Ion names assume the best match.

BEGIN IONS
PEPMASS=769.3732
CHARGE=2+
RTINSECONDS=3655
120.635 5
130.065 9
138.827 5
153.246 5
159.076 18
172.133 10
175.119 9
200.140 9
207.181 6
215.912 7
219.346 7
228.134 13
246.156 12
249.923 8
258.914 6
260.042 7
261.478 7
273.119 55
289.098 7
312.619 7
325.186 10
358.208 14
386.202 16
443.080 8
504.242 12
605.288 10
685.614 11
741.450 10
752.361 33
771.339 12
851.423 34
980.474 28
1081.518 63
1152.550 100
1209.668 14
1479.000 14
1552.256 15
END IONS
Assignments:
  1152.550 y10
  1081.518 y9
  273.119 b3
  851.423 y7
  752.361 y6
  980.474 y8
  159.076 b2
  386.202 b4
  358.208 a4
  228.134 int. NI
  504.242 y4
  246.156 y2
  605.288 y5
  175.119 y1
  200.140 int. NI-CO
Possible identities:
1) SANIATEVFTEEAR - 0.90
Elemental formula: C65H104N18O25
Precursor error: -6.6 ppm
Intensity explained: 69%
Bonds covered: 11 of 13
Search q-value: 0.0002
Measured neutral mass: 1536.732 Da
Stretches of unproven order: S1-A2

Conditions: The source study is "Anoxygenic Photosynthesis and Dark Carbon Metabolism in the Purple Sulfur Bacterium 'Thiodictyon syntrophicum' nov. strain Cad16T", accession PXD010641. Taxonomy: Candidatus Thiodictyon syntrophicum str. Cad16. Recorded for this sample: strain: Cad16T; genome: GCA_002813775.1; material: cells from in situ dialysis bag culture; medium: autotrophic Pfennig's medium II; setting: Lake Cadagno chemocline, in situ. Proteins were digested with trypsin. MS instrument: Q Exactive | fragmentation: HCD.